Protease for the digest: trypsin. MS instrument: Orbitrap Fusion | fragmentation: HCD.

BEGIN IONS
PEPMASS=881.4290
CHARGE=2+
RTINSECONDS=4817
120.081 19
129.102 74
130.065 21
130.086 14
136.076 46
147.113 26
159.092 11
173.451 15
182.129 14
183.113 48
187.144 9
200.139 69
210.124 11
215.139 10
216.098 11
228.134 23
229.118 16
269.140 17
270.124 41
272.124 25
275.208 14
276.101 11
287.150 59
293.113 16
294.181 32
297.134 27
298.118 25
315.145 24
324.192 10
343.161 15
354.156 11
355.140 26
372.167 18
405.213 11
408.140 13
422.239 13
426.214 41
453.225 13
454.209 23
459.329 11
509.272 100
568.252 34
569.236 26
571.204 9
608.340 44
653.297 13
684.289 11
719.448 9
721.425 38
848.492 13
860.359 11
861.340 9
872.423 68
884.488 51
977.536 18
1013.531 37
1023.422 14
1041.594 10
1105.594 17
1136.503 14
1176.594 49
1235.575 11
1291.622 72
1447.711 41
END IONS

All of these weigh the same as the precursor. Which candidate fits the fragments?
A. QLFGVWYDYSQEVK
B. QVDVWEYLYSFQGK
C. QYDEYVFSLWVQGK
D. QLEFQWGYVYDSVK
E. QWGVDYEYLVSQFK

E, namely QWGVDYEYLVSQFK.

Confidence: confident, 99%
Matched peaks: 120.081 (imm. F), 129.102 (y1-H2O), 130.086 (y1-NH3), 136.076 (imm. Y), 147.113 (y1), 159.092 (imm. W), 216.098 (int SQ), 272.124 (int GVD), 287.150 (a2), 293.113 (int YE), 294.181 (y2), 297.134 (b2-H2O), 298.118 (b2-NH3), 315.145 (b2), 354.156 (b3-H2O), 355.140 (b3-NH3), 372.167 (b3), 405.213 (y3-NH3), 408.140 (int DYE), 422.239 (y3), 453.225 (b4-H2O), 454.209 (b4-NH3), 509.272 (y4), 568.252 (b5-H2O), 569.236 (b5-NH3), 571.204 (int DYEY), 608.340 (y5), 721.425 (y6), 860.359 (b7-H2O), 861.340 (b7-NH3), 872.423 (precursor-H2O^2), 884.488 (y7), 1013.531 (y8), 1023.422 (b8-H2O), 1136.503 (b9-H2O), 1176.594 (y9), 1235.575 (b10-H2O), 1291.622 (y10), 1447.711 (y12)